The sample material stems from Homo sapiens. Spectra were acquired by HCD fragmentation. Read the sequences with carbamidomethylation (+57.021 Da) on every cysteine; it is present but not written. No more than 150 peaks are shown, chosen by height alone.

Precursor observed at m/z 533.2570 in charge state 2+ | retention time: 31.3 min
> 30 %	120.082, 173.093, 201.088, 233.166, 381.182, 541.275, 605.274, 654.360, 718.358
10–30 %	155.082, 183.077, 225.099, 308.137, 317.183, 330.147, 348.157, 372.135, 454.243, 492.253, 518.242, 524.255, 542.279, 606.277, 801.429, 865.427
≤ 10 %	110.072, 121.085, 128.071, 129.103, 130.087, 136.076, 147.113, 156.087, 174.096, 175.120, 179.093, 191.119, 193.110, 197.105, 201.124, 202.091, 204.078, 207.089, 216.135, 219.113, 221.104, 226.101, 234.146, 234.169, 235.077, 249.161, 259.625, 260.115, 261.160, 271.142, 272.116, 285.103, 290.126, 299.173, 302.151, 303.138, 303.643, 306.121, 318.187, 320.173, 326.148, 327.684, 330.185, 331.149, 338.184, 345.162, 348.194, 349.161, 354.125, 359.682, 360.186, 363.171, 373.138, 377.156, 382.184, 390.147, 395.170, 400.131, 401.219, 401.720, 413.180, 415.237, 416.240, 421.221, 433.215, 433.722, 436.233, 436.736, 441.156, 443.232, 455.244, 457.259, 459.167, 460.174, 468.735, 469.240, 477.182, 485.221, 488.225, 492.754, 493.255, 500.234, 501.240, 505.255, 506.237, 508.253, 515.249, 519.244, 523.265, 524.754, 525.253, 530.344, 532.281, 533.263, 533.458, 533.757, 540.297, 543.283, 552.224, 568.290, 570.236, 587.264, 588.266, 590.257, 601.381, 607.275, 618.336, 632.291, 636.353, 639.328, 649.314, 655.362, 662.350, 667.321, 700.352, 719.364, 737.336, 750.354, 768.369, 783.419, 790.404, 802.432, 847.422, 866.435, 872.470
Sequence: EAFISHM[Oxidation]SK
Est. probability: 99%
Calculated mass: 1064.4961 Da
Mass error: +3.2 ppm
Explained intensity: 83%
Bonds covered: 8 of 8
From protein: 2-phosphoxylose phosphatase 1 (PXYLP1, Q8TE99)
Residues: 130-138
Protein's organism: Homo sapiens
Measured neutral mass: 1064.499 Da
Fragment assignments: 605.27 (y5), 120.08 (F immonium), 541.28 (y5-CH4SO), 201.09 (b2), 233.17 (internal FI-CO), 654.36 (y6-CH4SO), 381.18 (y3), 718.36 (y6), 173.09 (a2), 518.24 (y4), 183.08 (b2-H2O), 317.18 (y3-CH4SO), 606.28 (y5 iso1), 801.43 (y7-CH4SO), 225.10 (internal SH), 542.28 (y5-CH4SO iso1), 348.16 (b3), 454.24 (y4-CH4SO), 865.43 (y7), 330.15 (b3-H2O), 372.14 (internal SHM[Oxidation]), 524.26 (parent-H2O++), 587.26 (y5-H2O), 303.14 (y5++), 719.36 (y6 iso1), 129.10 (y1-H2O), 655.36 (y6-CH4SO iso1), 433.22 (y7++), 147.11 (y1), 802.43 (y7-CH4SO iso1), 359.68 (y6++), 121.09 (F immonium iso1), 234.15 (y2), 110.07 (H immonium), 191.12 (internal AF-CO), 459.17 (internal SHM[Oxidation]S), 519.24 (y4 iso1), 285.10 (internal HM[Oxidation]), 130.09 (y1-NH3), 201.12 (internal IS), 524.75 (parent-H2O++ iso1), 219.11 (internal AF), 261.16 (internal FI), 338.18 (internal ISH), 700.35 (y6-H2O), 363.17 (y3-H2O), 866.44 (y7 iso1), 382.18 (y3 iso1), 234.17 (internal FI-CO iso1), 354.13 (internal SHM[Oxidation]-H2O), 468.74 (y8++), 401.22 (y7-CH4SO++), 500.23 (y4-H2O), 667.32 (b6-H2O), 607.28 (y5 iso2), 216.14 (y2-H2O), 320.17 (internal ISH-H2O), 588.27 (y5-H2O iso1), 318.19 (y3-CH4SO iso1), 197.11 (internal SH-CO), 485.22 (internal ISHM[Oxidation]), 360.19 (y6++ iso1), 349.16 (b3 iso1), 455.24 (y4-CH4SO iso1), 259.63 (y4++), 543.28 (y5-CH4SO iso2), 331.15 (b3-H2O iso1), 401.72 (y7-CH4SO++ iso1), 207.09 (internal SH-H2O), 443.23 (b4-H2O), 436.74 (y8-CH4SO++), 202.09 (b2 iso1), 525.25 (parent-H2O++ iso2), 235.08 (internal M[Oxidation]S), 327.68 (y6-CH4SO++), 348.19 (internal FIS), 174.10 (a2 iso1), 469.24 (y8++ iso1), 768.37 (b7-CH4SO), 501.24 (y4-H2O iso1), 226.10 (internal SH iso1), 271.14 (y5-CH4SO++), 373.14 (internal SHM[Oxidation] iso1), 872.47 (y8-CH4SO), 847.42 (y7-H2O), 460.17 (internal SHM[Oxidation]S iso1), 330.19 (internal FIS-H2O)